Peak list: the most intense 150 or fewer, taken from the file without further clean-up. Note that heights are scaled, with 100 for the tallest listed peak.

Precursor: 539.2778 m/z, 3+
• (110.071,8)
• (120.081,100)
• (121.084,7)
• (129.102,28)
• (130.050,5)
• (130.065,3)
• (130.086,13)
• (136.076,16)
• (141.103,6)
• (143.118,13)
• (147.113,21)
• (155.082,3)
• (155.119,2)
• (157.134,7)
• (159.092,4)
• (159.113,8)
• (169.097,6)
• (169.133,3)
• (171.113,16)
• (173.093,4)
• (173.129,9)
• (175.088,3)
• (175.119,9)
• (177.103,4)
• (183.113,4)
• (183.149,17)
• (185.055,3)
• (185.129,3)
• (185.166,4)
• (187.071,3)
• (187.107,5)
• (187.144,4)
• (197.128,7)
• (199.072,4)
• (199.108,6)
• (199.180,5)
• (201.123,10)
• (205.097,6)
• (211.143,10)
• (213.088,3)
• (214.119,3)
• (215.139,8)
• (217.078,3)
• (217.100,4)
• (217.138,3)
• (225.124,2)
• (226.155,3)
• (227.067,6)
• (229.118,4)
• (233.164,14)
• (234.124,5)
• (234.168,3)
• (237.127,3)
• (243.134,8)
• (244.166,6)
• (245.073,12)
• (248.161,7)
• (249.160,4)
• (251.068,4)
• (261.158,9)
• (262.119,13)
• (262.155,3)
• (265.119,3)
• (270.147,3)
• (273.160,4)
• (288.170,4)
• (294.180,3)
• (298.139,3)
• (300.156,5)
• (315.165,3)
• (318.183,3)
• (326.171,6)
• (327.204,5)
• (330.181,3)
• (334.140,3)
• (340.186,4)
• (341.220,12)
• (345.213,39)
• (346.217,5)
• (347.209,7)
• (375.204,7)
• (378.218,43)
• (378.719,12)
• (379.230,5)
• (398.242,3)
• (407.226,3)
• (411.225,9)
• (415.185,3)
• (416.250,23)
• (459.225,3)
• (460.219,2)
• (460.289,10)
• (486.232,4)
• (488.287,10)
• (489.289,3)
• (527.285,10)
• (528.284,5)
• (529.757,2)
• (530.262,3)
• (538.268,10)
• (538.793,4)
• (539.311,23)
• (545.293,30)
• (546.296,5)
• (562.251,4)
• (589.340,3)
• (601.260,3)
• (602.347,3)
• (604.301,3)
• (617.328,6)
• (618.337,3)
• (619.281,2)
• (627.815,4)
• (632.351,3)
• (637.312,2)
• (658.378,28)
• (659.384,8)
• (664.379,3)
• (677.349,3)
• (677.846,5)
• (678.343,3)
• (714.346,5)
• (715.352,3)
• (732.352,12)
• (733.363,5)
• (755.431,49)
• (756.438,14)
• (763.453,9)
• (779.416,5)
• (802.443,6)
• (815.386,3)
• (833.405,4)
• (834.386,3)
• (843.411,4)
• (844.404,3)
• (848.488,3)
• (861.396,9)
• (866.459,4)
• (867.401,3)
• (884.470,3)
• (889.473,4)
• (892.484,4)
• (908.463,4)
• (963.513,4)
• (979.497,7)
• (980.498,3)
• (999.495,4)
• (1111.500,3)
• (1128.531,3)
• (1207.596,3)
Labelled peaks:
  147.113 y1
  248.161 y2
  345.213 y3
  416.250 y4
  545.293 y5
  658.378 y6
  755.431 y7
  378.218 y7^2
  884.470 y8
  999.495 y9
  1128.531 y10
  171.113 b2
  318.183 b3
  375.204 b4
  488.287 b5
  617.328 b6
  732.352 b7
  861.396 b8
  129.102 y1-18
  130.086 y1-17
  327.204 y3-18
  398.242 y4-18
  527.285 y5-18
  866.459 y8-18
  714.346 b7-18
  143.118 a2
  347.209 a4
  460.289 a5
  833.405 a8
  141.103 int AP-28
  169.097 int AP
  177.103 int GF-28
  183.149 int PL-28
  199.108 int PT
  205.097 int GF
  211.143 int PL
  215.139 int LE-28
  225.124 int LE-18
  243.134 int LE
  262.119 int GFG
  270.147 int APT
  298.139 int EAP
  300.156 int GLE
  340.186 int EPL
  411.225 int PLEA
  415.185 int GLED
  120.081 F immonium
  121.084 F immonium M+1
  346.217 y3 M+1
  378.719 y7^2 M+1
  489.289 b5 M+1
  528.284 y5-18 M+1
  546.296 y5 M+1
  618.337 b6 M+1
  659.384 y6 M+1
  715.352 b7-18 M+1
  756.438 y7 M+1
Best match: LGFGLEDEPLEAPTK, probability 0.99
Modifications: none | Molecular formula: C73H114N16O25 | Theoretical neutral mass: 1614.8141 Da | Intensity explained: 61% | Protein: Erlin-2 (Erlin2, Q8BFZ9) | Protein positions: 324-338 | Precursor neutral mass: 1614.812 Da | Stretches of unproven order: L1-G2

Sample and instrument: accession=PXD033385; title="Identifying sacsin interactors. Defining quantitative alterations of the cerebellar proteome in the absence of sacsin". Organisms in this study: Homo sapiens and Mus musculus. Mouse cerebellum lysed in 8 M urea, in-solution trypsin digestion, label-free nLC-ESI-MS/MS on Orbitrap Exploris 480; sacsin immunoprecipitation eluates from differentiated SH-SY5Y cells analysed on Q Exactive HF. Experimental condition: strain: C57BL/6; material: cerebellum; genotype: Sacs knockout; extract: whole tissue lysate (8 M urea); method: Orbitrap Exploris 480. Digestion enzyme: trypsin. Fragmentation technique: HCD.